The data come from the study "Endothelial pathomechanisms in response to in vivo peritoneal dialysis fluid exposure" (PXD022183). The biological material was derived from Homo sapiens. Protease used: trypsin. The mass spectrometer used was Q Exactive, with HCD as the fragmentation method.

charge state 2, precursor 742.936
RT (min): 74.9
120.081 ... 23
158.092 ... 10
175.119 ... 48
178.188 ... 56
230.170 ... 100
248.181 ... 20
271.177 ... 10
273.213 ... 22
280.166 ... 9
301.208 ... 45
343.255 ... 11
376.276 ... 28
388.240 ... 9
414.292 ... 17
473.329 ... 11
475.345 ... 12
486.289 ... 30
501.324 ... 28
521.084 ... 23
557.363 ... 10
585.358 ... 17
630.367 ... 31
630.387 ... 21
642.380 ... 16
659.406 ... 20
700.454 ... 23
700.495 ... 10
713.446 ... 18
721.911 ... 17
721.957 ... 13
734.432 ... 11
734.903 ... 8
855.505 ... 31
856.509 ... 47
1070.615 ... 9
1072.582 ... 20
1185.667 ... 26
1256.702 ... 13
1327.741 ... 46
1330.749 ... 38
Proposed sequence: [TMT6plex]-ALSEPLSAAQLR (confidence 90%)
PTMs: a TMT 6/10/11-plex tag on the N-terminus
Bonds covered: 5 of 11
Protein: Cholinephosphotransferase 1 (CHPT1, Q8WUD6)
Residues whose order the peaks leave open: P5-L11
Fragment matches: y1-NH3 158.09, y1 175.12, tag ion 230.17, y2-NH3 271.18, a1 273.21, b1 301.21, b2 414.29, a3 473.33, b3 501.32, b4 630.37, y8 855.51